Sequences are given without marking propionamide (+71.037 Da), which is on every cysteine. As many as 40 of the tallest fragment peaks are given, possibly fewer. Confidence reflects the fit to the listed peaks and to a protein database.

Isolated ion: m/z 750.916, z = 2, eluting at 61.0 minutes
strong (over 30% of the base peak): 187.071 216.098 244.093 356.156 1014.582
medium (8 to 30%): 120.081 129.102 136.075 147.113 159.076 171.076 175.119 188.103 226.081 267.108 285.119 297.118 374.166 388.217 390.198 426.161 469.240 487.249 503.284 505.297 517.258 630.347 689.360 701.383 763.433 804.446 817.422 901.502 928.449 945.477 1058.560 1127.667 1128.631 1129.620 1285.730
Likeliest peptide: NTSALPIGEIATVSK
ID confidence: 0.90
Other possibilities: none in contention
Molecular formula: C65H113N17O23 | Share of listed intensity explained: 50% | Cleavages seen: 6 of 14 | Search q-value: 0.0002
Marked peaks:
  147.113 y1
  505.297 y5
  804.446 y8
  1014.582 y10
  1127.667 y11
  1285.730 y13
  216.098 b2
  374.166 b4
  487.249 b5
  129.102 y1-H2O
  285.119 b3-H2O
  356.156 b4-H2O
  469.240 b5-H2O
  188.103 a2
  159.076 int SA
  187.071 int GE

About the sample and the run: In terms of species, the sample is from Bos taurus. Sample conditions: strain: German Holstein; material: kidney cortex and medulla; medium: total mixed ration, 15% crude protein. The enzyme used for digestion was trypsin. These spectra were measured on Q Exactive HF.